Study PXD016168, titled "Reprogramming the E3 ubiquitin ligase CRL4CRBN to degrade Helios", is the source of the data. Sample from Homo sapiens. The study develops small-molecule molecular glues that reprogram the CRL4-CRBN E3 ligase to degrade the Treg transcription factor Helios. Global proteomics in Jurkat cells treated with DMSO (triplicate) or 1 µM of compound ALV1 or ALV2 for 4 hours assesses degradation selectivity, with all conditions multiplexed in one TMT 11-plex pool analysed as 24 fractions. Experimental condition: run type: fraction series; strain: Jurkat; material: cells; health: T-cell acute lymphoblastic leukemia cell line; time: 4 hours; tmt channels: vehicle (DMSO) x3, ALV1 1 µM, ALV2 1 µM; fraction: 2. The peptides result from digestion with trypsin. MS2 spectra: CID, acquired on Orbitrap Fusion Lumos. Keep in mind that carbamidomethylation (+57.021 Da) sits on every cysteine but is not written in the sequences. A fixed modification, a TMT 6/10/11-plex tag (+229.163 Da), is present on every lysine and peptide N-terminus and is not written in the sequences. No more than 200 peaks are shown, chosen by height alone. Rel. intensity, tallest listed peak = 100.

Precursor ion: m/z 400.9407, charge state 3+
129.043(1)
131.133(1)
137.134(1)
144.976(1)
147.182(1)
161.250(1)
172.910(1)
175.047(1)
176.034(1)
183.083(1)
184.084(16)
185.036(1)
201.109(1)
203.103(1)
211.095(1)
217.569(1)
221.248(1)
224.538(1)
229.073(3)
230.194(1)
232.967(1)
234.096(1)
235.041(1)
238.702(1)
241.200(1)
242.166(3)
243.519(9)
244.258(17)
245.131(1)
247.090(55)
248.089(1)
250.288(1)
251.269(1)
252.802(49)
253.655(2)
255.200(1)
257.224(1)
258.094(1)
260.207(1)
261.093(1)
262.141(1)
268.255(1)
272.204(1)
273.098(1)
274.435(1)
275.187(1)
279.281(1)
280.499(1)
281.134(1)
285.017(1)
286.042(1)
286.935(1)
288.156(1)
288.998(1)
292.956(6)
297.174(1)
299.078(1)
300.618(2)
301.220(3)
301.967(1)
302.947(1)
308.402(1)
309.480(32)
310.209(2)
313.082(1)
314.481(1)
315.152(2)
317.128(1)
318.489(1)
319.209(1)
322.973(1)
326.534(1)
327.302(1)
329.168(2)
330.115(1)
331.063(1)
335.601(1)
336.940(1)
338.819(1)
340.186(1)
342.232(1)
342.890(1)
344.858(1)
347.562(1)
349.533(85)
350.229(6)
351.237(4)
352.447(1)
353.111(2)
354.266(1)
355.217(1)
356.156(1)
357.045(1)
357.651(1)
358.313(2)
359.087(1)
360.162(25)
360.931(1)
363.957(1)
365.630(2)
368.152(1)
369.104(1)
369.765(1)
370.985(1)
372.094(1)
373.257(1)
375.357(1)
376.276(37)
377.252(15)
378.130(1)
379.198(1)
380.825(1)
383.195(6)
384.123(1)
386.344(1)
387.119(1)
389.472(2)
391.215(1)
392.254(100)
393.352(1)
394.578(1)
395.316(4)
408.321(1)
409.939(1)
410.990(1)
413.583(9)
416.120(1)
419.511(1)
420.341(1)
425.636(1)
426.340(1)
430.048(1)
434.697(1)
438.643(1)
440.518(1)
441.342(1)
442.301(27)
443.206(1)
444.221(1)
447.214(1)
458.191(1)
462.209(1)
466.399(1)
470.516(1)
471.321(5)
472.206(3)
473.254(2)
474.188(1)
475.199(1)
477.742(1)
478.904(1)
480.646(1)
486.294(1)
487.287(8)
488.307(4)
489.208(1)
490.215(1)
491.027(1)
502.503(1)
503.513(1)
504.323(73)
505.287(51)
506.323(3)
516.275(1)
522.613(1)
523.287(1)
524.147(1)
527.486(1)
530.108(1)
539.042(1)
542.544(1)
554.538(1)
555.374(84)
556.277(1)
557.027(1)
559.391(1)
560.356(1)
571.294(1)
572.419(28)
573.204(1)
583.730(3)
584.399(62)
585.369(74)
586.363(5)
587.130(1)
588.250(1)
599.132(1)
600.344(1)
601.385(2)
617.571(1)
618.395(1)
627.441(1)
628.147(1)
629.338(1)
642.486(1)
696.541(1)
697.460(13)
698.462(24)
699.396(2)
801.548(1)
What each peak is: 376.276: y1, 504.323: y2, 801.548: y5, 471.321: b3, 584.399: b4, 697.460: b5, 131.133: reporter ion
Peptide call: VAALIQK (prob. 0.85); else VAALLQK (prob. 0.10)
The I/L forms fit the peaks equally well.
Mods: only the fixed ones
Chemical formula: C50[13C]8H103N11[15N]2O13
Monoisotopic mass: 1199.8007 Da
Cleavages seen: 5 of 6
Measured neutral mass: 1199.800 Da
Order taken from the database: V1-A2